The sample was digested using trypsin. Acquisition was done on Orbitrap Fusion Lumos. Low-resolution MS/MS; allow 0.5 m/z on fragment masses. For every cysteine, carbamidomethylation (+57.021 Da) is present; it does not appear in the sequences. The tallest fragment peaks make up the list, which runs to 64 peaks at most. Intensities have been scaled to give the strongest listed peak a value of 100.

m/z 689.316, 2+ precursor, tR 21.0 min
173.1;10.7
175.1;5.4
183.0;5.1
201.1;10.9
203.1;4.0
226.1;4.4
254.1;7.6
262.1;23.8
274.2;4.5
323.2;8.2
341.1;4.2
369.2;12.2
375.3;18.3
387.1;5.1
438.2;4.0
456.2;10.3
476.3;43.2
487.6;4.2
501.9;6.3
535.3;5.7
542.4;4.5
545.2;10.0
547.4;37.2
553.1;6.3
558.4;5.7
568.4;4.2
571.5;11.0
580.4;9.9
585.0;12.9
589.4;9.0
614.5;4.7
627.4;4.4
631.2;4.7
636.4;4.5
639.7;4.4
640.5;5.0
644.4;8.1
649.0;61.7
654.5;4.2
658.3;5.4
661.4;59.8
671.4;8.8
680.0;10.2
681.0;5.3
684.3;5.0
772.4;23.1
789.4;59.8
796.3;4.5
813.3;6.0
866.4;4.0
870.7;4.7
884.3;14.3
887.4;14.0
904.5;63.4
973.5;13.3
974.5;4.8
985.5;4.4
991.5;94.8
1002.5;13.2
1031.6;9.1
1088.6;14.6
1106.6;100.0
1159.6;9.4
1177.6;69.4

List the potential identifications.
EAADSDQNATISR
Match confidence: confident
Other contenders: none found

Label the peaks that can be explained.
173.1 -> a2, 175.1 -> y1, 183.0 -> b2-18, 201.1 -> b2, 254.1 -> b3-18, 262.1 -> y2, 369.2 -> b4-18, 375.3 -> y3, 387.1 -> b4, 456.2 -> b5-18, 476.3 -> y4, 547.4 -> y5, 580.4 -> y11-18^2, 589.4 -> y11^2 or b6, 644.4 -> y6-17, 661.4 -> y6, 772.4 -> y7-17, 789.4 -> y7, 813.3 -> b8-18, 884.3 -> b9-18, 887.4 -> y8-17, 904.5 -> y8, 973.5 -> y9-18, 985.5 -> b10-18, 991.5 -> y9, 1088.6 -> y10-18 or a11, 1106.6 -> y10, 1159.6 -> y11-18, 1177.6 -> y11